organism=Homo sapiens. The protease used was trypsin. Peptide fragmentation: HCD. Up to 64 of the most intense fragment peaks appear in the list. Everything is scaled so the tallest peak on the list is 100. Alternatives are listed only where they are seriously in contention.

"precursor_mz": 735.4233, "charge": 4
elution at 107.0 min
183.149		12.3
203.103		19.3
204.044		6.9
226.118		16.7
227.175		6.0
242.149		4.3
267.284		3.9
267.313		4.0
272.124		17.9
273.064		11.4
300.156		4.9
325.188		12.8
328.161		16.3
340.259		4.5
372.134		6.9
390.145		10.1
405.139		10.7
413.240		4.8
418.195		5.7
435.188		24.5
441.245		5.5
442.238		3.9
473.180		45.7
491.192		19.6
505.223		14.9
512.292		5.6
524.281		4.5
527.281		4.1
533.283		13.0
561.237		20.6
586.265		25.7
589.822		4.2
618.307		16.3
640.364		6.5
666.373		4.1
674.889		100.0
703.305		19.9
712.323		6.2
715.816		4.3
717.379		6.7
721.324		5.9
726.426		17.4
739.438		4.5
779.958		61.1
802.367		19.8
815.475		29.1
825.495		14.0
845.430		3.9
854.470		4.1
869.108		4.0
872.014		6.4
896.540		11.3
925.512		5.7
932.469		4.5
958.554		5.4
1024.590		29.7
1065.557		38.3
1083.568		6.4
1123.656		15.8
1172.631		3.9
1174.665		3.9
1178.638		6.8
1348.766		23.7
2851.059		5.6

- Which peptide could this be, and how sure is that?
  LGEIQVVDAASLLAPLPQVQAVTISHIR
Confidence: near certain, 99%

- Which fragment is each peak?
  internal PQ 226.118
internal LL 227.175
internal IQ 242.149
b(3) 300.156
internal PQV 325.188
b(4) 413.240
y(4) 512.292
internal PQVQA 524.281
b(6) 640.364
y(12)-NH3++ 666.373
y(12)++ 674.889
y(6) 726.426
b(7) 739.438
y(14)++ 779.958
y(15)++ 815.475
y(7) 825.495
b(8) 854.470
y(16)++ 872.014
y(8) 896.540
y(9) 1024.590
b(11)-H2O 1065.557
b(11) 1083.568
y(10) 1123.656
b(12)-H2O 1178.638
y(12) 1348.766